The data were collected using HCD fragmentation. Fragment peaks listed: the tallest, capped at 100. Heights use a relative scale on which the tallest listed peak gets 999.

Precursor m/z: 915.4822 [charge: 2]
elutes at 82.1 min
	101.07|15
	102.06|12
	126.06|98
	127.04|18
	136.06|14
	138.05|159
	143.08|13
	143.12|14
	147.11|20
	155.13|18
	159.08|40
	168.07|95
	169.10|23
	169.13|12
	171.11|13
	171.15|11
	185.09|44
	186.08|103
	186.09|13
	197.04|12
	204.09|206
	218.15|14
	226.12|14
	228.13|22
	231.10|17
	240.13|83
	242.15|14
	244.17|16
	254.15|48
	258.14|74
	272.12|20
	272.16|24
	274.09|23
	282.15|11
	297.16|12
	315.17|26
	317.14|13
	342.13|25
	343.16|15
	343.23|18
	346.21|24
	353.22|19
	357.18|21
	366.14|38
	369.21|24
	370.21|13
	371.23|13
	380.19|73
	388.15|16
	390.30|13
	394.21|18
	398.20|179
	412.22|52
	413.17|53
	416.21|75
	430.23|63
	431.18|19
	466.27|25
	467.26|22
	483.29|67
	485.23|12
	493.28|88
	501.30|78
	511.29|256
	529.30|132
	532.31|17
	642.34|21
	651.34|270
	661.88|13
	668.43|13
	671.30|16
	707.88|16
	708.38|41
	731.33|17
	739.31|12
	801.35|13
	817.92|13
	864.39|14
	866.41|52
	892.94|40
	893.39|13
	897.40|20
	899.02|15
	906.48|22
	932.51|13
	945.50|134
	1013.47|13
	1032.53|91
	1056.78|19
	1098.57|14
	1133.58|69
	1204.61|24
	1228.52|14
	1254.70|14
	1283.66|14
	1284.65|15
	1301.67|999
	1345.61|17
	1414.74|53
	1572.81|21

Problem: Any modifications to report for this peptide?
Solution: No, there is none to report.

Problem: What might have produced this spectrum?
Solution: SAVGTLPATSPQSTSVQAK (prob. 99%)

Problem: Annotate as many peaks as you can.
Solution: y13 at 1301.67, y13²⁺ at 651.34, b6-H2O at 511.29, b5-H2O at 398.20, y9 at 945.50, b6 at 529.30, y10 at 1032.53, b3-H2O at 240.13, a6 at 501.30, b5 at 416.21, b3 at 258.14, y11 at 1133.58, y14 at 1414.74, GTL-H2O internal at 254.15, SP internal at 185.09, b2 at 159.08, b4 at 315.17, y12 at 1204.61, y3 at 346.21, GTL internal at 272.16, GTLP internal at 369.21, PA internal at 169.10, VQ internal at 228.13, precursor-H2O²⁺ at 906.48, PATS internal at 357.18, y13-H2O²⁺ at 642.34, y1 at 147.11, y5 at 532.31, y14²⁺ at 707.88, y13-NH3 at 1284.65, Imm-Q at 101.07, AV-CO internal at 143.12, y2 at 218.15, PQ internal at 226.12, y13-H2O at 1283.66, AV internal at 171.11, QST internal at 317.14, VGTL internal at 371.23, b4-H2O at 297.16